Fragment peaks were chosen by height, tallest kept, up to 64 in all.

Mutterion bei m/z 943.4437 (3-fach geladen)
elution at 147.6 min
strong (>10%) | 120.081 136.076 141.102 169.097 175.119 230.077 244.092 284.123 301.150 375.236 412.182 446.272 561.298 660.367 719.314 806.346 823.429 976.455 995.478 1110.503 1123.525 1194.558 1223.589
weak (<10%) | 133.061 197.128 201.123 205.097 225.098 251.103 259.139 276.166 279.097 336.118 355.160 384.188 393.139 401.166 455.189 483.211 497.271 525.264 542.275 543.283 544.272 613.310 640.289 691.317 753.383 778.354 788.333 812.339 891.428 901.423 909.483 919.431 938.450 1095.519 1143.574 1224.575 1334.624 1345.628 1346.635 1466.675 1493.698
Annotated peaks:
- 175.119: y1 +R
- 276.166: y2 +T
- 375.236: y3 +V
- 446.272: y4 +A
- 561.298: y5 +N(deam)
- 660.367: y6 +V
- 823.429: y7 +Y
- 938.450: y8 +D
- 995.478: y9 +G
- 1110.503: y10 +D
- 1223.589: y11 +L
- 1466.675: y13 +DQ
- 279.097: b2 +YD
- 336.118: b3 +G
- 719.314: b6 +FVH
- 806.346: b7 +S
- 919.431: b8 +I
- 976.455: b9 +G
- 1123.525: b10 +F
- 1194.558: b11 +A
- 259.139: y2-NH3
- 543.283: y5-H2O
- 544.272: y5-NH3
- 1334.624: y12-NH3
- 788.333: b7-H2O
- 901.423: b8-H2O
- 251.103: a2
- 691.317: a6
- 778.354: a7
- 1095.519: a10
- 141.102: int(AP-CO)
- 169.097: int(AP)
- 201.123: int(SI)
- 205.097: int(GF)
- 225.098: int(HS)
- 244.092: int(DQ)
- 284.123: int(PAD)
- 355.160: int(APAD)
- 401.166: int(LDGD)
- 412.182: int(PADQ)
- 525.264: int(PADQL)
- 640.289: int(PADQLD)
- 120.081: immonium F
- 136.076: immonium Y
Best match: YDGFVHSIGFAPADQLDGDYVN(deam)AVTR
ID confidence: confident, 99%
Mods: deamidation on N22 | Intensity explained: 85% | Bonds covered: 20 of 25 | Protein: Enoyl-[acyl-carrier-protein] reductase [NADH] (fabI, B4EWL3) | Species: Proteus mirabilis | Order not shown by the fragments: Y1-D2, F4-H6, P12-A13, D14-Q15

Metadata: Species in the dataset: Candida albicans and Proteus mirabilis HI4320. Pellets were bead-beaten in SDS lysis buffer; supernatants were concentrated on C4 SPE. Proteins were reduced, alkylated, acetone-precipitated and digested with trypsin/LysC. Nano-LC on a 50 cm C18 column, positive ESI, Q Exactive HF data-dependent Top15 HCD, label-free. Sample conditions: strain: HI4320; medium: KBM cell culture medium; treatment: none (unconditioned medium); time: 5 h. Proteins were proteolysed with trypsin. Acquired on Q Exactive HF.